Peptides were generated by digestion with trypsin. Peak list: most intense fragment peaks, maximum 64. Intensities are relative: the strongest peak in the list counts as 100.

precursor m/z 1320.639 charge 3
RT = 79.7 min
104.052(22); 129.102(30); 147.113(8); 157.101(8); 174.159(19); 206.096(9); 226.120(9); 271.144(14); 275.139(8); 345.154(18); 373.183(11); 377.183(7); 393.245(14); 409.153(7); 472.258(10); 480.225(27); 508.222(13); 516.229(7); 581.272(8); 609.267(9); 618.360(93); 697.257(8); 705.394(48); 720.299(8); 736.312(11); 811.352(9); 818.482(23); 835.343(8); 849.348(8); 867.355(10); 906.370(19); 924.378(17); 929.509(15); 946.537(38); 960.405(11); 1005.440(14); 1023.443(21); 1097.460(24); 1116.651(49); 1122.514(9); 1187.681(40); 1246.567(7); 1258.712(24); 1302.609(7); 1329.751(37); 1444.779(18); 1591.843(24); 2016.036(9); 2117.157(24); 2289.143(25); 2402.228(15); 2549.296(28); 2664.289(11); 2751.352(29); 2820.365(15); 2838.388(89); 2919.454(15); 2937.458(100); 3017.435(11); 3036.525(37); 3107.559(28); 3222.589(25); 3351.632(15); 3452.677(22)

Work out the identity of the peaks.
[(2937.458, "y28"), (618.360, "y5"), (2838.388, "y27"), (705.394, "y6"), (1187.681, "y11"), (946.537, "y8"), (3036.525, "y29"), (1329.751, "y13"), (129.102, "a2"), (2751.352, "y26"), (2549.296, "y24"), (3107.559, "y30"), (480.225, "a5"), (2289.143, "y22"), (3222.589, "y31"), (1258.712, "y12"), (1591.843, "y15"), (818.482, "y7"), (104.052, "M immonium"), (3452.677, "y33"), (1023.443, "b10"), (906.370, "b9-H2O"), (1444.779, "y14"), (345.154, "b4"), (924.378, "b9"), (929.509, "y8-NH3"), (2402.228, "y23"), (2919.454, "y28-H2O"), (2820.365, "y27-H2O"), (3351.632, "y32"), (393.245, "y3"), (1005.440, "b10-H2O"), (508.222, "b5"), (373.183, "int PQF"), (472.258, "int PQFV"), (226.120, "int PQ"), (609.267, "b6"), (2016.036, "y19"), (1122.514, "b11"), (720.299, "b7-H2O"), (147.113, "y1"), (581.272, "a6")]

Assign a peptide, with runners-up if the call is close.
{"GVMGYTEDAVVSSDFLGDTHSSIFDAAAGIQLSPQFVK": "confident"}